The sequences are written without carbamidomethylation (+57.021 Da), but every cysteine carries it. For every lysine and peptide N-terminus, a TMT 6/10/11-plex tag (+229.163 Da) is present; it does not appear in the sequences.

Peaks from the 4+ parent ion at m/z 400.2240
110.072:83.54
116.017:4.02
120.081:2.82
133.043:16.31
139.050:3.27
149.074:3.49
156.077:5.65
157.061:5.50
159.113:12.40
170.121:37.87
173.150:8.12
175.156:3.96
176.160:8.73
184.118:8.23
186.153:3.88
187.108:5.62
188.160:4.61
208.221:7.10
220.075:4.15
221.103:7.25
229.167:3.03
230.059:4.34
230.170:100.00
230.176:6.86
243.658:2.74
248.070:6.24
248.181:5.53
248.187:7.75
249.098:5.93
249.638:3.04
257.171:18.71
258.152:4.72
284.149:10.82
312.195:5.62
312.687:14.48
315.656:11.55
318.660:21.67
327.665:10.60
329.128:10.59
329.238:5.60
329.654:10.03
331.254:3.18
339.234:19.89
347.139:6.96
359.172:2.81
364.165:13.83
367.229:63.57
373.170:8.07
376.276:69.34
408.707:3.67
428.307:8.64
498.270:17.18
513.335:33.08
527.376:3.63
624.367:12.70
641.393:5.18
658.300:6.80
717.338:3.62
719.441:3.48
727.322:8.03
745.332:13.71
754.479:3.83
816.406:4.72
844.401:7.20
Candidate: HMCSVLQHK
Certainty: 99%
Next best: none in contention
Modified residues: only the fixed ones
Monoisotopic mass: 1596.8634 Da
Intensity explained: 72%
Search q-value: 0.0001
Protein match: Leucine-rich repeat flightless-interacting protein 2 (LRRFIP2, Q9Y608)
Position in protein: 433-441
Taxon: Homo sapiens
Precursor neutral mass: 1596.867 Da
Fragment assignments:
110.072:83.54 immonium H
116.017:4.02 unknown
120.081:2.82 unknown
133.043:16.31 immonium C(cam)
139.050:3.27 unknown
149.074:3.49 unknown
156.077:5.65 unknown
157.061:5.50 unknown
159.113:12.40 internal SV-CO
170.121:37.87 unknown
173.150:8.12 unknown
175.156:3.96 unknown
176.160:8.73 unknown
184.118:8.23 b1 2+
186.153:3.88 unknown
187.108:5.62 internal SV
188.160:4.61 unknown
208.221:7.10 unknown
220.075:4.15 internal CS-CO
221.103:7.25 unknown
229.167:3.03 unknown
230.059:4.34 internal CS-H2O
230.170:100.00 intact tag
230.176:6.86 unknown
243.658:2.74 unknown
248.070:6.24 internal CS
248.181:5.53 unknown
248.187:7.75 unknown
249.098:5.93 unknown
249.638:3.04 b2 2+
257.171:18.71 y2 2+
258.152:4.72 unknown
284.149:10.82 unknown
312.195:5.62 unknown
312.687:14.48 y3-NH3 2+
315.656:11.55 unknown
318.660:21.67 unknown
327.665:10.60 unknown
329.128:10.59 internal CSV-H2O
329.238:5.60 unknown
329.654:10.03 b3 2+
331.254:3.18 unknown
339.234:19.89 a1
347.139:6.96 internal CSV
359.172:2.81 unknown
364.165:13.83 b4-H2O 2+
367.229:63.57 b1
373.170:8.07 b4 2+
376.276:69.34 y1
408.707:3.67 unknown
428.307:8.64 unknown
498.270:17.18 b2
513.335:33.08 y2
527.376:3.63 unknown
624.367:12.70 y3-NH3
641.393:5.18 y3
658.300:6.80 b3
717.338:3.62 a4
719.441:3.48 unknown
727.322:8.03 b4-H2O
745.332:13.71 b4
754.479:3.83 y4
816.406:4.72 a5
844.401:7.20 b5

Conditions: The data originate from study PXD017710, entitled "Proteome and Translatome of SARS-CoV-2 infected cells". The sample analysed here came from Homo sapiens. Conditions of this sample: run type: fraction series; material: cells; fraction: 8. Peptides were produced with trypsin as the protease. Setup: Q Exactive HF, HCD.